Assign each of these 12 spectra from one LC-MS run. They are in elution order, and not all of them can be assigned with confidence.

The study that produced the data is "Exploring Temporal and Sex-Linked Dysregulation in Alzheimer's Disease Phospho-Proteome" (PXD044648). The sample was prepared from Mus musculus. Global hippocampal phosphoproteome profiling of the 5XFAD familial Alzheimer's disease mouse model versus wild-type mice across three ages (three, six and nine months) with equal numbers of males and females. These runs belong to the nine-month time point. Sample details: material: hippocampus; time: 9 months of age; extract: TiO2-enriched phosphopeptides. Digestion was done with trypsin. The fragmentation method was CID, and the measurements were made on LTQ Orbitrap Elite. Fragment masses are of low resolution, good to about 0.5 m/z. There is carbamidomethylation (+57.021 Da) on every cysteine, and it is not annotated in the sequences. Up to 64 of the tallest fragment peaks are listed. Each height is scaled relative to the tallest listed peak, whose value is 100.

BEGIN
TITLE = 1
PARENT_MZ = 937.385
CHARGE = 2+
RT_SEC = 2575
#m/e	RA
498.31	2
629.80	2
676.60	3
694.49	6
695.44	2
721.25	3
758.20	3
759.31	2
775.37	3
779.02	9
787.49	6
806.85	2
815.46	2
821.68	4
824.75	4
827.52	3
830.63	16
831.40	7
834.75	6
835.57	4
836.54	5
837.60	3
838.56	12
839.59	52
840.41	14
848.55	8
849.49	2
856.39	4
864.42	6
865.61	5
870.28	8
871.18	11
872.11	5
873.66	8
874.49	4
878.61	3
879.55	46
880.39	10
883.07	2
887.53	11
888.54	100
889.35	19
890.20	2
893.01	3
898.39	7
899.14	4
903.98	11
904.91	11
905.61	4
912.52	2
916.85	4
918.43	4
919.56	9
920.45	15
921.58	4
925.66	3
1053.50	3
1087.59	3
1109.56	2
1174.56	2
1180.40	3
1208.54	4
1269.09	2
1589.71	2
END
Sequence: SDDS[+79.9663]KSSS[+79.9663]PEPVTHLK
Posterior probability: 55%
Not ruled out: S[+79.9663]DDSKSSS[+79.9663]PEPVTHLK (prob. 20%); SDDSKS[+79.9663]SS[+79.9663]PEPVTHLK (prob. 10%); SDDS[+79.9663]KSS[+79.9663]SPEPVTHLK (prob. 5%)
The site of the modification is ambiguous.
Explained peaks for the leading candidate: y4 at 498.31 | y6-18 at 676.60 | y6 at 694.49 | y13(2+) at 779.02 | b15-98(2+) at 815.46 | y14(2+) at 836.54 | b8-98 at 856.39 | precursor-98(2+) at 888.54 | y8 at 920.45 | y8 iso1 at 921.58 | y9 at 1087.59 | y10 at 1174.56 | b10 at 1180.40

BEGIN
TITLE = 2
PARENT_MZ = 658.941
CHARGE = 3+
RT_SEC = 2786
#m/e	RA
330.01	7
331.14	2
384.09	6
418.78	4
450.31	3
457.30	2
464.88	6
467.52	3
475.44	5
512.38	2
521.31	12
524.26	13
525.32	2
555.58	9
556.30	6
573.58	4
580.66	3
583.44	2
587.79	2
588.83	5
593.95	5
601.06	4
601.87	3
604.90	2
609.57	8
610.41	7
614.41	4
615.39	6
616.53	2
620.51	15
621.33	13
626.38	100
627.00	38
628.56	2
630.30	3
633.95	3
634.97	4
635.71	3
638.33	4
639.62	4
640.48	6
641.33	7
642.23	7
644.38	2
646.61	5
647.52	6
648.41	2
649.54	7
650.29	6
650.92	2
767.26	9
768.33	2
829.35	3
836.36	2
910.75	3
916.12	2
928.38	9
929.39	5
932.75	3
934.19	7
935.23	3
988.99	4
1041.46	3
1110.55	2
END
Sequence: SPERTEEVLS[+79.9663]PDGS[+79.9663]PSK
Posterior probability: 85%
Not ruled out: SPERTEEVLS[+79.9663]PDGSPS[+79.9663]K (prob. 5%)
The site of the modification is ambiguous.
Calculated monoisotopic mass: 1973.8020 Da; Intensity explained: 40%; Bond coverage: 5 of 16
Explained peaks for the leading candidate: y5-98 at 457.30 | b9(2+) at 521.31 | y9(2+) at 524.26 | precursor-98(3+) at 626.38 | y11(2+) at 638.33 | y7 at 767.26 | y7 iso1 at 768.33 | b7 at 829.35 | y8-98 at 836.36 | b8 at 928.38 | b8 iso1 at 929.39 | y8 at 934.19 | y8 iso1 at 935.23 | b9 at 1041.46 | b10-98 at 1110.55

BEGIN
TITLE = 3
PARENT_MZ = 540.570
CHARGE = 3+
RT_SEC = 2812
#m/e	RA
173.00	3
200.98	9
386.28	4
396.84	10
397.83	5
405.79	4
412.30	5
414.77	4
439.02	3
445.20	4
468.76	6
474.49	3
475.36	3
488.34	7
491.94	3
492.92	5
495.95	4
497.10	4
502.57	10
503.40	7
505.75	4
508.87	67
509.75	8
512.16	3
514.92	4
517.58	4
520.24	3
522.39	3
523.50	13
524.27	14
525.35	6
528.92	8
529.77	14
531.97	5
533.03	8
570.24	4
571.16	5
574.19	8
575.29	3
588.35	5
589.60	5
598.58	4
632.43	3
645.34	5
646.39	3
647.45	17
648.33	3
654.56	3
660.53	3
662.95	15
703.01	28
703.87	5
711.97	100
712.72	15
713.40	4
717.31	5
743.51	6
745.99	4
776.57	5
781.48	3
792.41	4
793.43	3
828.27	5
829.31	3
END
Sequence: KDSGSSS[+79.9663]VFAESPGGK
Posterior probability: 55%
Not ruled out: KDSGSS[+79.9663]SVFAESPGGK (prob. 30%); something unlisted (prob. 15%)
The site of the modification is ambiguous.
Explained peaks for the leading candidate: y8(2+) at 396.84 | y5 at 445.20 | b10(2+) at 523.50 | y10(2+) at 529.77 | y6 at 574.19 | y6 iso1 at 575.29 | y8 at 792.41 | b8 at 828.27 | b8 iso1 at 829.31

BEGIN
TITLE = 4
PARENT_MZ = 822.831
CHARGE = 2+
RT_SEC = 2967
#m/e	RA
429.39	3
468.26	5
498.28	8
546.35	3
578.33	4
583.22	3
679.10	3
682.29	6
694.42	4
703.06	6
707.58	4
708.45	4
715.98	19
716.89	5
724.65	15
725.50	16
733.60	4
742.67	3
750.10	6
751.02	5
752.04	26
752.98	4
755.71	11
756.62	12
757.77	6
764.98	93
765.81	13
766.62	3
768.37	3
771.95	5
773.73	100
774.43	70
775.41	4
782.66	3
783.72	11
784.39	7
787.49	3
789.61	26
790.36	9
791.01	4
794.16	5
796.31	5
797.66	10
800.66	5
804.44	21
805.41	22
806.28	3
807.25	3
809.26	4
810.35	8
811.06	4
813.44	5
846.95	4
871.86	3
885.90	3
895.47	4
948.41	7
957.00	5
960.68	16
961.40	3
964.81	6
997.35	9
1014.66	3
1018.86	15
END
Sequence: DRLIT[+79.9663]TDS[+79.9663]DGTYK
Posterior probability: 55%
Not ruled out: DRLITT[+79.9663]DS[+79.9663]DGTYK (prob. 40%)
The site of the modification is ambiguous.
Explained peaks for the leading candidate: y4 at 468.26 | b4 at 498.28 | y5 at 583.22 | b6-98 at 682.29 | precursor-98(2+) at 773.73 | b7 at 895.47 | y8-18 at 948.41

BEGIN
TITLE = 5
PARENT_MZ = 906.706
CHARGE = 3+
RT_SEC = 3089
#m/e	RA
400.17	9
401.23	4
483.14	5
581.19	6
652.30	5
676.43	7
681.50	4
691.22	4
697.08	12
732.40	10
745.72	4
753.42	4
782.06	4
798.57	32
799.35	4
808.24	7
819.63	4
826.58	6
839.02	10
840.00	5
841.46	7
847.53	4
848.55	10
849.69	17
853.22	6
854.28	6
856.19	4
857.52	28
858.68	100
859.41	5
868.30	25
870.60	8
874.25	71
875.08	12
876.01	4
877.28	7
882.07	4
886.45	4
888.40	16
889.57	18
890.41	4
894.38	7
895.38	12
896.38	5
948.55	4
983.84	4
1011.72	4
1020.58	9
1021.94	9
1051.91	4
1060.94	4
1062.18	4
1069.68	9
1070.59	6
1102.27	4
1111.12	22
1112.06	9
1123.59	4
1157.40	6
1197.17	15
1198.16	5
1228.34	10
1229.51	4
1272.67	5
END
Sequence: SGT[+79.9663]PPRPGSVTNMQADECTAT[+79.9663]PQR
Posterior probability: 50%
Not ruled out: S[+79.9663]GTPPRPGSVTNMQADECTAT[+79.9663]PQR (prob. 45%)
The site of the modification is ambiguous.
Explained peaks for the leading candidate: y3 at 400.17 | y4-98 at 483.14 | y4 at 581.19 | y5 at 652.30 | b6 at 676.43 | b14-98(2+) at 697.08 | b8-98 or b15-98(2+) at 732.40 | y6 at 753.42 | y21(3+) at 798.57 | b16(2+) at 839.02 | y22(3+) at 858.68 | precursor-98(3+) at 874.25 | y7-18 at 895.38 | b20-98(2+) at 1020.58 | y18(2+) at 1021.94 | b20(2+) at 1069.68 | b21-98(2+) at 1111.12 | y9 at 1157.40 | y21(2+) at 1197.17 | y10 at 1228.34 | y10 iso1 at 1229.51 | b23(2+) at 1272.67

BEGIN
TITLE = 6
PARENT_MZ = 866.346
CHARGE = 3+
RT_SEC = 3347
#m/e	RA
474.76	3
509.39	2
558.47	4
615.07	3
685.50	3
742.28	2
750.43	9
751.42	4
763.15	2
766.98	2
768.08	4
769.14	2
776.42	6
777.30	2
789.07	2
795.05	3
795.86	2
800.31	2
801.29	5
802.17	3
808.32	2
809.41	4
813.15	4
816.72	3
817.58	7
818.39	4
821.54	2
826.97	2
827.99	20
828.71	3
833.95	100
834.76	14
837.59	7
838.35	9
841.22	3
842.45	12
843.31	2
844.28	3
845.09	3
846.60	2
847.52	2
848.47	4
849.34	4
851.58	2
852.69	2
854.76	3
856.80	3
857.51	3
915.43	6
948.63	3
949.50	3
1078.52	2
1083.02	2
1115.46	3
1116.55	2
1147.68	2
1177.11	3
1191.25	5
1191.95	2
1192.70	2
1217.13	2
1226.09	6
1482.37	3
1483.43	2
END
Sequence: S[+79.9663]NSQCDSHDEEIS[+79.9663]PTPPNPVVK
Posterior probability: 40%
Not ruled out: SNS[+79.9663]QCDSHDEEIS[+79.9663]PTPPNPVVK (prob. 35%); SNSQCDS[+79.9663]HDEEIS[+79.9663]PTPPNPVVK (prob. 10%)
The site of the modification is ambiguous.
Explained peaks for the leading candidate: y7 at 750.43 | y7 iso1 at 751.42 | b13-98(2+) at 776.42 | y14(2+) at 801.29 | precursor-98(3+) at 833.95 | b7-18 at 841.22 | b7-17 at 842.45 | b7-17 iso1 at 843.31 | y9 at 948.63 | y10 at 1115.46 | y10 iso1 at 1116.55 | b21-98(2+) at 1177.11 | b21(2+) at 1226.09 | b12 at 1482.37 | b12 iso1 at 1483.43

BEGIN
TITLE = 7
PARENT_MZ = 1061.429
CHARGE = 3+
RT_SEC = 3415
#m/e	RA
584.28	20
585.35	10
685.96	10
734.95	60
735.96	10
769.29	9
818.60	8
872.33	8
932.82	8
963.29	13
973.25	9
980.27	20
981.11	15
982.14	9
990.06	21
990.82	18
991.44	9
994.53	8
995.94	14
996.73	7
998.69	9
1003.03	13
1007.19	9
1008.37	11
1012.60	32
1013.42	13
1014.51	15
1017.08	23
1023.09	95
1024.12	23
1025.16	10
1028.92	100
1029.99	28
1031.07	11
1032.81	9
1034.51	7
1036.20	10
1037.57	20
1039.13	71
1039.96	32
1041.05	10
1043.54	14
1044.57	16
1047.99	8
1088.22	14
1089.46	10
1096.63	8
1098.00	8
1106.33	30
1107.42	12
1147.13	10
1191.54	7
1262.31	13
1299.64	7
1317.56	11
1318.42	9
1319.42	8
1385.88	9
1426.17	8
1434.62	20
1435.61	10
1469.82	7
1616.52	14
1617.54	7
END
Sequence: GGSLGCQTETDPDTQS[+79.9663]PPYMGATS[+79.9663]PPKDK
Posterior probability: 85%
Not ruled out: GGSLGCQTETDPDTQS[+79.9663]PPYMGAT[+79.9663]SPPKDK (prob. 10%)
The site of the modification is ambiguous.
Calculated monoisotopic mass: 3181.2658 Da; Intensity explained: 48%; Bond coverage: 12 of 28
Explained peaks for the leading candidate: y5 at 584.28 | y5 iso1 at 585.35 | y13(2+) at 734.95 | y14-98(2+) at 769.29 | y14(2+) at 818.60 | b9-18 at 872.33 | y16(2+) at 932.82 | y9-17 or a10 at 963.29 | b10-18 at 973.25 | y9 at 980.27 | y9 iso1 at 981.11 | y18-98(2+) or y17(2+) at 990.06 | b10 at 991.44 | y26(3+) at 994.53 | precursor-98(3+) at 1028.92 | b19(2+) at 1036.20 | y18(2+) at 1039.13 | y19(2+) at 1096.63 | y20-98(2+) at 1098.00 | b11 at 1106.33 | b11 iso1 at 1107.42 | y20(2+) at 1147.13 | y22(2+) at 1262.31 | b25-98(2+) at 1299.64 | y25(2+) at 1434.62 | b28-98(2+) at 1469.82 | b16-98 at 1616.52

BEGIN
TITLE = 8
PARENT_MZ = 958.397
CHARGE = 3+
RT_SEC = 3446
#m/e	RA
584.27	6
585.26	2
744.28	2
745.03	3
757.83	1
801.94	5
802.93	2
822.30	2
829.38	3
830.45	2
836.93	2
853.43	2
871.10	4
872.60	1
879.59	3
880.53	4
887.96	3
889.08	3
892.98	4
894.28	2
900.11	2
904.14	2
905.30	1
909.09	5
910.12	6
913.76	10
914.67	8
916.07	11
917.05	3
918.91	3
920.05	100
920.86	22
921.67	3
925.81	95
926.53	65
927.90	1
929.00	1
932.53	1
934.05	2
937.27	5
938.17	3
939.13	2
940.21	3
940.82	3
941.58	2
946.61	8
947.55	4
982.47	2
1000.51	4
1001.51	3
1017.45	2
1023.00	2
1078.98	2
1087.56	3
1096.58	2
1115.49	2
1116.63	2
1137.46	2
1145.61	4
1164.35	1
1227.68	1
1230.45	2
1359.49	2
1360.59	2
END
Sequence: RSPQGSSESTS[+79.9663]SDKEDDEATDYVFR
Posterior probability: 35%
Not ruled out: RSPQGSSESTSS[+79.9663]DKEDDEATDYVFR (prob. 35%); RSPQGSSES[+79.9663]TSSDKEDDEATDYVFR (prob. 15%); RSPQGSSEST[+79.9663]SSDKEDDEATDYVFR (prob. 5%)
The site of the modification is ambiguous.
Explained peaks for the leading candidate: y4 at 584.27 | y4 iso1 at 585.26 | y12(2+) at 744.28 | y13(2+) at 801.94 | b15(2+) at 822.30 | b8 at 829.38 | b9 at 916.07 | b9 iso1 at 917.05 | y15-18(2+) or y15-17(2+) at 920.05 | precursor-98(3+) at 925.81 | b17(2+) at 937.27 | b21-98(2+) at 1096.58 | y9 at 1115.49 | y10 at 1230.45 | y11 at 1359.49 | y11 iso1 at 1360.59

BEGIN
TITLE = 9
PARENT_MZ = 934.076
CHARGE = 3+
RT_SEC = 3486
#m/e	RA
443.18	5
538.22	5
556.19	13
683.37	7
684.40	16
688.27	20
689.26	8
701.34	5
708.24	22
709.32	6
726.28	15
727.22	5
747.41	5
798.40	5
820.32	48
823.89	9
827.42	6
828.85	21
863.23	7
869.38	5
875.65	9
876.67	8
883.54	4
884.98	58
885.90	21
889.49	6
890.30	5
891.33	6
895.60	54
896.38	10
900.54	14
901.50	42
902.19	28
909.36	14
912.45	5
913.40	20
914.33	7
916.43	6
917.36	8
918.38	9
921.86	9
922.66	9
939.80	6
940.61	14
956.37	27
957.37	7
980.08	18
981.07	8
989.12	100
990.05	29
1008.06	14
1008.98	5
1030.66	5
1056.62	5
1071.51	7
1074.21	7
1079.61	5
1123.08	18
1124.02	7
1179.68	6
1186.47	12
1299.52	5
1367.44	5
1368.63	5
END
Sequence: TPEDIST[+79.9663]PPEGTKPCLQT[+79.9663]PVTSER
Posterior probability: 60%
Not ruled out: TPEDIS[+79.9663]TPPEGTKPCLQT[+79.9663]PVTSER (prob. 15%); TPEDIST[+79.9663]PPEGT[+79.9663]KPCLQTPVTSER (prob. 10%); something unlisted (prob. 15%)
The site of the modification is ambiguous.
Explained peaks for the leading candidate: b4 at 443.18 | b5-18 at 538.22 | b5 at 556.19 | y11(2+) at 684.40 | y6 at 688.27 | y6 iso1 at 689.26 | b13-18(2+) at 708.24 | b7-98 at 726.28 | b7-98 iso1 at 727.22 | y14(2+) at 827.42 | y7 at 869.38 | y23(3+) at 900.54 | precursor-98(3+) at 901.50 | b17-98(2+) at 917.36 | y16(2+) at 940.61 | y17-18(2+) at 980.08 | y17(2+) at 989.12 | b18-98(2+) at 1008.06 | y18-98(2+) at 1030.66 | b19-98(2+) at 1056.62 | y19-98(2+) at 1074.21 | y18(2+) at 1079.61 | y19(2+) at 1123.08 | y20(2+) at 1179.68 | b11-18 at 1186.47 | y11 at 1367.44 | y11 iso1 at 1368.63

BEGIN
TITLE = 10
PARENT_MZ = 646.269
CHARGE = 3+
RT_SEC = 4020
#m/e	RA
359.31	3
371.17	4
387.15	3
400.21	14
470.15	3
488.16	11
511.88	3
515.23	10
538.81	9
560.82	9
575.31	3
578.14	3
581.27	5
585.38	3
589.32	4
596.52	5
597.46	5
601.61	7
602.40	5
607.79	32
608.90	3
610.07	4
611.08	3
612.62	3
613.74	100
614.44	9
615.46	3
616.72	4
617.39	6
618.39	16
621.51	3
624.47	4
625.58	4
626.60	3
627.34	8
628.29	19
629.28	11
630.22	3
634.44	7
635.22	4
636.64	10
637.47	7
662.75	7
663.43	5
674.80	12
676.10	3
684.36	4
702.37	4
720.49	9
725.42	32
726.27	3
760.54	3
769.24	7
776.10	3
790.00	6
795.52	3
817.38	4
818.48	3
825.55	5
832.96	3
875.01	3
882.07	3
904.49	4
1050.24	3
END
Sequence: SSLAETLDST[+79.9663]GS[+79.9663]LDPQR
Posterior probability: 45%
Not ruled out: SSLAETLDS[+79.9663]TGS[+79.9663]LDPQR (prob. 40%); SSLAETLDS[+79.9663]T[+79.9663]GSLDPQR (prob. 15%)
The site of the modification is ambiguous.
Explained peaks for the leading candidate: y3 at 400.21 | b5 at 488.16 | y4 at 515.23 | y9(2+) at 560.82 | b6 at 589.32 | precursor-98(3+) at 613.74 | y10(2+) at 618.39 | y5 at 628.29 | y11(2+) at 674.80 | b7-18 at 684.36 | b7 at 702.37 | b14-98(2+) at 720.49 | y12(2+) at 725.42 | b8 at 817.38 | b9 at 904.49

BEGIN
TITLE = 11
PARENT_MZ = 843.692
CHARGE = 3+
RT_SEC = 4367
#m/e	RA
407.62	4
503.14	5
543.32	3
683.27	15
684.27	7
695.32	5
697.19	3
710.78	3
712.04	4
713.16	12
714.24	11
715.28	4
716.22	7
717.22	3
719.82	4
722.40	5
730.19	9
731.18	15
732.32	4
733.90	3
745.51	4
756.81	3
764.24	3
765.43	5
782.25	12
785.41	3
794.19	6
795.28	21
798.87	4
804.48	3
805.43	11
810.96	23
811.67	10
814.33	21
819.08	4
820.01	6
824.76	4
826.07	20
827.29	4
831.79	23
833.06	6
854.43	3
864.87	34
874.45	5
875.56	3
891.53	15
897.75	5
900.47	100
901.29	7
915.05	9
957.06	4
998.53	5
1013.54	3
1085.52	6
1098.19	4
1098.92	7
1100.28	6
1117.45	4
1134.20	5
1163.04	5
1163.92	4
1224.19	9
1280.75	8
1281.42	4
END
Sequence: ENGSDNLPPS[+79.9663]PGSGDQTLPDHAPF
Posterior probability: 80%
Not ruled out: ENGSDNLPPSPGS[+79.9663]GDQTLPDHAPF (prob. 5%)
The site of the modification is ambiguous.
Explained peaks for the leading candidate: b5 at 503.14 | y6 at 683.27 | y6 iso1 at 684.27 | b14(2+) at 695.32 | b7-17 at 713.16 | y14(2+) at 719.82 | b7 at 730.19 | precursor-98(3+) at 810.96 | y17-18(2+) at 891.53 | y17(2+) at 900.47 | b18-18(2+) at 915.05 | y18(2+) at 957.06

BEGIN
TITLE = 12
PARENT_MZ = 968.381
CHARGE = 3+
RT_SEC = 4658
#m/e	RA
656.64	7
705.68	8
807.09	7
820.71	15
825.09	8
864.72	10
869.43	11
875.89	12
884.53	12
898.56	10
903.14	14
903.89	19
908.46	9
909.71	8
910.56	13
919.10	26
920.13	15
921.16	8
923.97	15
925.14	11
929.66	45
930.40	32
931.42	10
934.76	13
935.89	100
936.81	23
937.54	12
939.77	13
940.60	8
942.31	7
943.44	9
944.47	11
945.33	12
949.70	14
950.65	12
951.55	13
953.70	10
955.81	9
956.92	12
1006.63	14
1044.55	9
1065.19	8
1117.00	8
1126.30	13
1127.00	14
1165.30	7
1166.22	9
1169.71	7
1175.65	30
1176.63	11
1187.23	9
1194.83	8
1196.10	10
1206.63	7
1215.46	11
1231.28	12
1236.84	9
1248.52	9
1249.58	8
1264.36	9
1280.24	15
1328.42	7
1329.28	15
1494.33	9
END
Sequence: DVMSDETNNEETES[+79.9663]PS[+79.9663]QEFVNITK
Posterior probability: 45%
Not ruled out: DVMSDETNNEETES[+79.9663]PSQEFVNIT[+79.9663]K (prob. 25%); something unlisted (prob. 30%)
The site of the modification is ambiguous.
Explained peaks for the leading candidate: y11-98(2+) at 656.64 | y13(2+) at 820.71 | precursor-98(3+) at 935.89 | y15(2+) at 949.70 | y16(2+) at 1006.63 | y18-98(2+) at 1065.19 | b19(2+) at 1165.30 | b20-98(2+) at 1166.22 | y19-18(2+) at 1169.71 | y20-98(2+) at 1187.23 | b11 at 1264.36 | b22(2+) at 1328.42